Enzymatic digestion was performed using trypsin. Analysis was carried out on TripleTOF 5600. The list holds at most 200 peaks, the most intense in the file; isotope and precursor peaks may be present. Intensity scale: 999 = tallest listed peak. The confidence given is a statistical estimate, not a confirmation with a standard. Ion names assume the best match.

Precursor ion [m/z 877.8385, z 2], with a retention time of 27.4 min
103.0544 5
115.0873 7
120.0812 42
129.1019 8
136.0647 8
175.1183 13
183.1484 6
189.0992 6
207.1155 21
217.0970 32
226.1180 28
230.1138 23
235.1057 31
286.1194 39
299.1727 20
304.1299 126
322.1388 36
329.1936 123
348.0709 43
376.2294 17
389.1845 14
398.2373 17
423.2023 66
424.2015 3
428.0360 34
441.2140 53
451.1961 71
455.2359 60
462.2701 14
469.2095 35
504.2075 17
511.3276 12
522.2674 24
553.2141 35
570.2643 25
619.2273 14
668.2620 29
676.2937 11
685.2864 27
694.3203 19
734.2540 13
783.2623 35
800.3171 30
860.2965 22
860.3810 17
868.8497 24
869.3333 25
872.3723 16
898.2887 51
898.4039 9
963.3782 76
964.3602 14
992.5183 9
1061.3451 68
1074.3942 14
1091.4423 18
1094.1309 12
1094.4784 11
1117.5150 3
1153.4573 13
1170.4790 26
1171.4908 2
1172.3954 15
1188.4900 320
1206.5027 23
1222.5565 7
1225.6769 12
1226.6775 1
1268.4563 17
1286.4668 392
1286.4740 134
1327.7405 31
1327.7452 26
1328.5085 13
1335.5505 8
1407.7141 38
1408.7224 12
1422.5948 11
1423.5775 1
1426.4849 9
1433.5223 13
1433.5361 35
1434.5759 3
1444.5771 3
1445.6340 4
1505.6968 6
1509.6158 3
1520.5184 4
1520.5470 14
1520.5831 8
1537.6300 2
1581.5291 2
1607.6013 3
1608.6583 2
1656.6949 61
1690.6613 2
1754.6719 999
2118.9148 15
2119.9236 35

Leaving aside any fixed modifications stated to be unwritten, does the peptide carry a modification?
Yes, phosphorylation on S12.

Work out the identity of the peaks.
175.1183 → y1
329.1936 → y3
553.2141 → y5
783.2623 → y7
898.2887 → y8
1061.3451 → y9
1286.4668 → y11
1433.5361 → y12
1520.5470 → y13
1607.6013 → y14
235.1057 → b2
322.1388 → b3
469.2095 → b4
694.3203 → b6
1426.4849 → b12
455.2359 → y5-98
570.2643 → y6-98
685.2864 → y7-98
800.3171 → y8-98
963.3782 → y9-98
1091.4423 → y10-98
1172.3954 → y10-17
1188.4900 → y11-98
1268.4563 → y11-18
1335.5505 → y12-98
1422.5948 → y13-98
1509.6158 → y14-98
217.0970 → b2-18
304.1299 → b3-18
451.1961 → b4-18
676.2937 → b6-18
1328.5085 → b12-98
207.1155 → a2
441.2140 → a4
868.8497 → precursor-18^2
869.3333 → precursor-17^2
1754.6719 → precursor
226.1180 → PQ internal
504.2075 → PQYD internal
120.0812 → Imm-F

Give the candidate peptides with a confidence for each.
- FSSFPQYDDDGS(ph)PGR: almost certain

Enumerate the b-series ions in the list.
b2, b3, b4, b6 and b12.

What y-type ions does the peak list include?
y1, y3, y5, y7, y8, y9, y11, y12, y13 and y14.

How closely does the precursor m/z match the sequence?
Calculation gives m/z 877.8383, hence an error of +0.2 ppm.

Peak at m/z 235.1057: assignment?
m/z 235.1057 represents b2, namely the first 2 residues (FS), charge 1+.